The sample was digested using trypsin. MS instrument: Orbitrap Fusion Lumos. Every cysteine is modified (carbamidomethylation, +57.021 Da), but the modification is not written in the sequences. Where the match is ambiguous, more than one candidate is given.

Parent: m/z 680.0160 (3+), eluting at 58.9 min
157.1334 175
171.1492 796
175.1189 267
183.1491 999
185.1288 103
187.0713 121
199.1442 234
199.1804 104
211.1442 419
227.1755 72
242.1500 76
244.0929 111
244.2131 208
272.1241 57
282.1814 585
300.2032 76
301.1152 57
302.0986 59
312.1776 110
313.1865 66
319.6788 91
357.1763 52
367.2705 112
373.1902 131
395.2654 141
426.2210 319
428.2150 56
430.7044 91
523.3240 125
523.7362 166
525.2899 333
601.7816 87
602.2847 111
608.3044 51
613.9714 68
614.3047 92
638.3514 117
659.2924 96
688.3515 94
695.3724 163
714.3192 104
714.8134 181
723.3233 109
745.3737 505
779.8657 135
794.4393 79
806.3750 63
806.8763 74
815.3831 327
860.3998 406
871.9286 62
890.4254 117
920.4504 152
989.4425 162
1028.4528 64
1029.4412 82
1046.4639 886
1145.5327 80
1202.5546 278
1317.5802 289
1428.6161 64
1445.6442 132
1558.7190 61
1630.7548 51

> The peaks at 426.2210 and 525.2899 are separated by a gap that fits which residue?
Between the peaks lies a gap of 99.0689, matching valine (V), for which the residue mass is 99.0684.

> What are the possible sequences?
VVPIALQDGVGEDGYVNHR (prob. 0.99)

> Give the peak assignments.
183.15 int. PI-CO | 1046.46 y9 | 171.15 a2 | 282.18 int. PIA | 745.37 y6 | 211.14 int. PI | 860.40 y7 | 525.29 y4 | 815.38 y15²⁺ | 426.22 y3 | 1317.58 y12 | 1202.55 y11 | 175.12 y1 | 199.14 b2 | 714.81 y13-NH3²⁺ | 157.13 int. IA-CO | 523.74 y9²⁺ | 989.44 y8 | 920.45 y17²⁺ | 395.27 int. PIAL | 779.87 y14²⁺ | 1445.64 y13 | 373.19 y6²⁺ | 523.32 int. PIALQ | 187.07 int. GE | 638.35 int. PIALQD | 602.28 y11²⁺+i | 244.09 int. QD | 312.18 y2 | 723.32 y13²⁺ | 714.32 y13-H2O²⁺ | 185.13 int. IA | 659.29 y12²⁺ | 688.35 y5 | 614.30 y17³⁺+i | 430.70 y7²⁺ | 601.78 y11²⁺ | 1029.44 y9-NH3 | 1145.53 y10 | 242.15 int. LQ | 806.88 y15-NH3²⁺ | 613.97 y17³⁺ | 313.19 int. ALQ | 1428.62 y13-NH3 | 1028.45 y9-H2O | 806.38 y15-H2O²⁺ | 871.93 y16²⁺ | 1558.72 y14 | 302.10 int. GED | 301.12 int. QDG | 272.12 int. DGV | 428.22 int. ALQD | 357.18 int. LQD